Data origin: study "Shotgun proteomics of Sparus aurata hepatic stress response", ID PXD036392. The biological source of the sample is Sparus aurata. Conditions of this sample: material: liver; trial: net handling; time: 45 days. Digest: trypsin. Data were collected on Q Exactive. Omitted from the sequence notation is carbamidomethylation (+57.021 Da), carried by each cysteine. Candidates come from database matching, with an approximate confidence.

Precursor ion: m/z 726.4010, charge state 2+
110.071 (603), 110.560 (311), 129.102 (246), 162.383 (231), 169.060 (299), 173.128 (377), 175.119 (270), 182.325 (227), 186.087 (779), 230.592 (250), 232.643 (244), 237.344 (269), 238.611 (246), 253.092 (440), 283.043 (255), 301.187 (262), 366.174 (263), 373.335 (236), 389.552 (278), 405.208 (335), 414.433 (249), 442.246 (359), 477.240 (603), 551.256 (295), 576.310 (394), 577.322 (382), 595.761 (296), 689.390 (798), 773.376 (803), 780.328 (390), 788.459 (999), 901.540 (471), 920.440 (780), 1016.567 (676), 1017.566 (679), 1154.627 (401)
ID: GQIHDIVLVGGSTR, very strong, 99%
Formula: C62H106N20O20
Calculated mass: 1450.7892 Da
Error: -1.2 ppm
Backbone bonds with an ion: 9 of 13
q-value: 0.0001
Taxon: Sparus aurata
Neutral mass: 1450.787 Da
Order taken from the database: G1-Q2, G10-T13
Annotated peaks: immonium H (110.071), b2-NH3 (169.060), y1 (175.119), b2 (186.087), int. HD (253.092), int. IHD (366.174), y5 (477.240), b5 (551.256), y6 (576.310), y11^2 (577.322), y7 (689.390), y8 (788.459), y9 (901.540), y10 (1016.567), y10 iso1 (1017.566)